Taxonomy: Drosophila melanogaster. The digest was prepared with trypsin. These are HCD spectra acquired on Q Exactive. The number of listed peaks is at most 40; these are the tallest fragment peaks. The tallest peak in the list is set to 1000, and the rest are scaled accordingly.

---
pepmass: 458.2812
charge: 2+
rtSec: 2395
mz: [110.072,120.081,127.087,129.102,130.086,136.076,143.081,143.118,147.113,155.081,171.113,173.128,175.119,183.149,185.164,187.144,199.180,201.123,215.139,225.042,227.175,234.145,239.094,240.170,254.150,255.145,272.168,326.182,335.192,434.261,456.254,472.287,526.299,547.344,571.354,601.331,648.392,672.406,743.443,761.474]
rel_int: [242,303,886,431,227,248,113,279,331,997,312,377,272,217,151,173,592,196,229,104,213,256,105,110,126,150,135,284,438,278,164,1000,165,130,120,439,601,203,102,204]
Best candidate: GPITIVTSK
Conf.: almost certain
PTMs: none | Calculated monoisotopic mass: 914.5437 Da | Error: +4.5 ppm | Backbone bonds with an ion: 7 of 8 | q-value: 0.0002 | Protein: LD38375p (Dmel\CG7728, Q9VVC9) | Position in protein: 121-129 | Organism: Drosophila melanogaster | Observed mass: 914.548 Da | Order taken from the database: G1-P2
Peak identities: 155.081 b2, 127.087 a2, 648.392 y6, 335.192 y3, 129.102 y1-H2O, 147.113 y1, 434.261 y4, 234.145 y2, 130.086 y1-NH3, 761.474 y7, 547.344 y5, 240.170 a3